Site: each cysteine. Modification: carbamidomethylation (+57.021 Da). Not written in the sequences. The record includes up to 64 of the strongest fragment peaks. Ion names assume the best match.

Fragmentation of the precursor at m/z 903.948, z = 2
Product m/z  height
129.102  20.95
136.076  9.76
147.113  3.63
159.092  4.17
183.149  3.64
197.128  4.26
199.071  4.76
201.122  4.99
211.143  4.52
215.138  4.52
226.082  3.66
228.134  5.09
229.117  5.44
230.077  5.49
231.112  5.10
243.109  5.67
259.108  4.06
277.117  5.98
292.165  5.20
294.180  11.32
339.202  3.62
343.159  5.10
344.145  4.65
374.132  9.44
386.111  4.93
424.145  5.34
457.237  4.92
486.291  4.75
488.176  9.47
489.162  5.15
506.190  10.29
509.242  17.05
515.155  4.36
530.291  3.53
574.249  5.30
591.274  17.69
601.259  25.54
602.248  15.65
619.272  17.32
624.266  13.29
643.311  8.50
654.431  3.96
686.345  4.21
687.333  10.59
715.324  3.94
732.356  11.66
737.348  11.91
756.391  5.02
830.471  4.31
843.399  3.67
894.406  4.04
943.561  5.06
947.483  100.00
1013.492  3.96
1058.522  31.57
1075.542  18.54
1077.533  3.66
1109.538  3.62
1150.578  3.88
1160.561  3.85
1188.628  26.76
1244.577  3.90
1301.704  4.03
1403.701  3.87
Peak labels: 129.102 y1-H2O; 147.113 y1; 183.149 int(PI-CO); 201.122 int(ID-CO); 211.143 int(PI); 228.134 int(NL); 229.117 int(ID); 230.077 int(DN); 259.108 b2-H2O; 277.117 b2; 339.202 int(LQP); 343.159 int(DNL); 374.132 b3-H2O; 488.176 b4-H2O; 489.162 b4-NH3; 506.190 b4; 509.242 y4; 591.274 a5; 601.259 b5-H2O; 602.248 b5-NH3; 619.272 b5; 624.266 y5; 715.324 b6-NH3; 732.356 b6; 737.348 y6; 843.399 b7-NH3; 947.483 y8; 1058.522 y9-NH3; 1075.542 y9; 1188.628 y10; 1301.704 y11
Proposed sequence: EFDNLLQPIIDTCTK (prob. 99%)
Modified residues: only the fixed ones
Elemental formula: C79H127N19O27S
Calculated mass: 1805.8870 Da
Protein: Calcium homeostasis endoplasmic reticulum protein (CHERP, Q8IWX8)
Taxon: Homo sapiens
Stretches of unproven order: E1-F2, D3-N4, P8-I9, T12-T14

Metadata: The biological source of the sample is Homo sapiens. Experimental condition: strain: K562; treatment: none (nuclear proteome); extract: nuclear extract, FASP digest; method: label-free, UPS2 spike-in. Fragmentation | HCD.